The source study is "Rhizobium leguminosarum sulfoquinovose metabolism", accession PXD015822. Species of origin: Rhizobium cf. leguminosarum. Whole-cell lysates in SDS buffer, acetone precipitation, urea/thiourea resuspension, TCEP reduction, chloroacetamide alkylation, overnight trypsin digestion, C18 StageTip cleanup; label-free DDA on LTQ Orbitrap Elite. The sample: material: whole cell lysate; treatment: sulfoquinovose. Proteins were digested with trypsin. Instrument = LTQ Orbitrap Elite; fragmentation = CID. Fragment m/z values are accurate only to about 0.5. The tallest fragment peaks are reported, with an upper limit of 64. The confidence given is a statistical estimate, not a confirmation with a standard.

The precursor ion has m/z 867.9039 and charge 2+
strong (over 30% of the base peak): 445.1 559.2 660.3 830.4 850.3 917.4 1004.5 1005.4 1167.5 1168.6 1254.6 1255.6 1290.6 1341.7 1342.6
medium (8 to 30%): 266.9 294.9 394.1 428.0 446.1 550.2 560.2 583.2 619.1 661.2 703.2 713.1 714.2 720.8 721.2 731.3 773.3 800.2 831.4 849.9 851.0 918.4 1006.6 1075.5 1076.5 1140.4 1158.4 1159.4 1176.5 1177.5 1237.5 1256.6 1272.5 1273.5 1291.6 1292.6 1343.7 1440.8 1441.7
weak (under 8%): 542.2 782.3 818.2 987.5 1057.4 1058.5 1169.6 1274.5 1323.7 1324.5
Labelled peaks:
ion	m/z
b3	394.1
y4	445.1
y4 13C	446.1
y5-17	542.2
b5-18	550.2
y5	559.2
y5 13C	560.2
y6	660.3
y6 13C	661.2
a6	703.2
b6-17	714.2
y14^2	720.8
b6	731.3
y7	773.3
b7-18	800.2
b7	818.2
y8	830.4
y8 13C	831.4
y9	917.4
y9 13C	918.4
y10-17	987.5
y10	1004.5
y10 13C	1005.4
b10-18	1057.4
b10-17	1058.5
b10	1075.5
b10 13C	1076.5
b11-18	1158.4
y11	1167.5
y11 13C	1168.6
b11	1176.5
b11 13C	1177.5
y12-17	1237.5
y12	1254.6
y12 13C	1255.6
b12-18	1272.5
b12-17	1273.5
b12-17 13C	1274.5
b12	1290.6
b12 13C	1291.6
y13-18	1323.7
y13	1341.7
y13 13C	1342.6
y14	1440.8
y14 13C	1441.7
Sequence: YMVSSYSSGLTNPNSK (99%)
Chemical formula: C74H115N19O27S
Calculated monoisotopic mass: 1733.7931 Da
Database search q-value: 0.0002